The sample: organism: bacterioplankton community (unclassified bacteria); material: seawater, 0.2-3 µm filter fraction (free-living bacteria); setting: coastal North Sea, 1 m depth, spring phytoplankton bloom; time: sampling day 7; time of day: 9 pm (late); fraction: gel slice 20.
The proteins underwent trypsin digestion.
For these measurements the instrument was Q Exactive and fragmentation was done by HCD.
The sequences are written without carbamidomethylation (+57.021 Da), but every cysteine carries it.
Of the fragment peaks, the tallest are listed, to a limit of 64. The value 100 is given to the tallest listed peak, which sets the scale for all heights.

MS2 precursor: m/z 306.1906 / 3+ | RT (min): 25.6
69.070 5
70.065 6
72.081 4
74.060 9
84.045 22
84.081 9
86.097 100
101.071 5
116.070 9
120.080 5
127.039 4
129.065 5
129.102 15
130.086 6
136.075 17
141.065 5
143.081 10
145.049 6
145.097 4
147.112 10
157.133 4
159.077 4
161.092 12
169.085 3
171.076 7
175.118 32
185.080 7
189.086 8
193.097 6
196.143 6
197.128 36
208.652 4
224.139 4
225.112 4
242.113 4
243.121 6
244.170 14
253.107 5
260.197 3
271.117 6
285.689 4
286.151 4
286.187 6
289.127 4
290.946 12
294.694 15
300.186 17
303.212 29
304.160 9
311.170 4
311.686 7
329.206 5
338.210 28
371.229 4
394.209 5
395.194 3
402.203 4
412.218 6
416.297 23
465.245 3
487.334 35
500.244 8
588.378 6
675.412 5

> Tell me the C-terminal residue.
That is arginine (R).

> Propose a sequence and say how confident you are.
QLSTAIKR (prob. 99%)

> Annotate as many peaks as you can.
175.12 = y(1)+ +R, 303.21 = y(2)+ +K, 416.30 = y(3)+ +I, 208.65 = y(3)++, 487.33 = y(4)+ +A, 244.17 = y(4)++, 588.38 = y(5)+ +T, 294.69 = y(5)++, 675.41 = y(6)+ +S, 338.21 = y(6)++, 286.19 = y(2)-NH3+, 285.69 = y(5)-H2O++, 329.21 = y(6)-H2O++, 224.14 = b(2)-H2O+, 311.17 = b(3)-H2O+, 412.22 = b(4)-H2O+, 101.07 = a(1)+, 300.19 = parent-H2O+++, 161.09 = int(ST-CO), 171.08 = int(ST-H2O), 189.09 = int(ST), 74.06 = immonium T, 84.05 = immonium Q-NH3, 84.08 = immonium K-NH3, 86.10 = immonium L/I

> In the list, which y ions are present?
y1, y2, y3, y4, y5 and y6.

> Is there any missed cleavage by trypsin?
The sequence shows 1: after K7.

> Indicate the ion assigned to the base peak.
Ion: immonium L/I. m/z: 86.097. Corresponds to the immonium ion of leucine or isoleucine.

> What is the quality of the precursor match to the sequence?
Compared with the calculated m/z (306.1907), the error amounts to -0.2 ppm.